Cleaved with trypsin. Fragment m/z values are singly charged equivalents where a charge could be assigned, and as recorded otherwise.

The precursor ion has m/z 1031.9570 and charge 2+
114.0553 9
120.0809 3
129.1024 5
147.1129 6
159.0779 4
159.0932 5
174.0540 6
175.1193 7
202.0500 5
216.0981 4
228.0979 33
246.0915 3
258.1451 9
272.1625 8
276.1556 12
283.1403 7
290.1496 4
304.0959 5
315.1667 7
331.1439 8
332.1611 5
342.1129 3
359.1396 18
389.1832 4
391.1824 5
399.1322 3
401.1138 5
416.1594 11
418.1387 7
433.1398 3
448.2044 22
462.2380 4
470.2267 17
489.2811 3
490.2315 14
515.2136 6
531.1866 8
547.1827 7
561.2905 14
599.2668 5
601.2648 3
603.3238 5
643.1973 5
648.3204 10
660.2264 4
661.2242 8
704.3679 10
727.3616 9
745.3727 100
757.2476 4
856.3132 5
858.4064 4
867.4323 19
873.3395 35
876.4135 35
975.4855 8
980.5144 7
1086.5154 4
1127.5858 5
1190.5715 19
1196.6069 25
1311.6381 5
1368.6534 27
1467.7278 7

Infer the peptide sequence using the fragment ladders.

Precursor m/z 1031.9570, charge 2+, neutral mass 2061.899 Da.

y fragments, read from the C-terminus, starting with one water and one proton (19.018):
y1 147.1129: +128.0951 = K
y2 276.1556: +129.0427 = E
y3 391.1824: +115.0268 = D
y4 448.2044: +57.0220 = G
y5 561.2905: +113.0861 = L/I
y6 648.3204: +87.0299 = S
y7 745.3727: +97.0523 = P
y8 876.4135: +131.0408 = M
y9 975.4855: +99.0720 = V
y11 1190.5715: +215.0860 = a gap that fits N + T, or Q + S (order open)
Last y ion to MH+: 872.34 = residues not identified by this step

b ions, from the N-terminus, starting at a proton (1.007):
b1 114.0553: +113.0480 = A with the terminal +42.01
b2 228.0979: +114.0426 = N
b3 359.1396: +131.0417 = M
b4 416.1594: +57.0198 = G
b5 531.1866: +115.0272 = D
b6 660.2264: +129.0398 = E
b8 873.3395: +213.1131 = a gap that fits G + R, or N + V (order open)

Result: (ac)-ANMGDE{213.1131}{215.0860}VMPSLGDEK, incomplete where a mass is shown. Mass does not tell L from I, so L stands for either.

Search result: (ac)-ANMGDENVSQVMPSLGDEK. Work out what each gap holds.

213.1131: NV, 213.111 by calculation
215.0860: SQ, 215.091 by calculation
Whole peptide: calculated 2061.898 Da, measured 2061.899.

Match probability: 99%
Annotation:
mz,ion
147.1129,y1+
276.1556,y2+
391.1824,y3+
448.2044,y4+
561.2905,y5+
648.3204,y6+
745.3727,y7+
876.4135,y8+
975.4855,y9+
1190.5715,y11+
114.0553,b1+
228.0979,b2+
359.1396,b3+
416.1594,b4+
531.1866,b5+
660.2264,b6+
873.3395,b8+
129.1024,y1-H2O+
258.1451,y2-H2O+
727.3616,y7-H2O+
858.4064,y8-H2O+
1086.5154,y10-NH3+
342.1129,b3-NH3+
399.1322,b4-NH3+
643.1973,b6-NH3+
757.2476,b7-NH3+
856.3132,b8-NH3+
331.1439,a3+
216.0981,int SQ
246.0915,int NM
304.0959,int MGD
315.1667,int VSQ
418.1387,int NMGD
433.1398,int MGDE
470.2267,int PSLGD
599.2668,int PSLGDE